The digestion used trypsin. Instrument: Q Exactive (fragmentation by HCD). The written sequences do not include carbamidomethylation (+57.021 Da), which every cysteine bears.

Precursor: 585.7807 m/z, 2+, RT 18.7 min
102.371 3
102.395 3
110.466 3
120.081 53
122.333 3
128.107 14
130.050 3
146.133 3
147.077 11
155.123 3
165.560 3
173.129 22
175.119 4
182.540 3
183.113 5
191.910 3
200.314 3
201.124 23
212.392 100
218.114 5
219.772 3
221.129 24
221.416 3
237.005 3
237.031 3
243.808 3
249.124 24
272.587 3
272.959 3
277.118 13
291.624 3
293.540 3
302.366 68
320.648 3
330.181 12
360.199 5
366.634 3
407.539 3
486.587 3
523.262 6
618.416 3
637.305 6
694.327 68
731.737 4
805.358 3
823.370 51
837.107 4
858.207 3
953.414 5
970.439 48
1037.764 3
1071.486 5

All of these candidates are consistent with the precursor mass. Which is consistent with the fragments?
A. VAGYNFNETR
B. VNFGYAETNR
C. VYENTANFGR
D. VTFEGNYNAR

Best fit: D

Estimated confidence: 99%
Assigned peaks: 120.081 is immonium F | 173.129 is a2 | 175.119 is y1 | 183.113 is b2-18 | 201.124 is b2 | 221.129 is int(TF-28) | 249.124 is int(TF) | 277.118 is int(FE) | 330.181 is b3-18 | 360.199 is y3 | 523.262 is y4 | 637.305 is y5 | 694.327 is y6 | 805.358 is y7-18 | 823.370 is y7 | 953.414 is y8-17 | 970.439 is y8 | 1071.486 is y9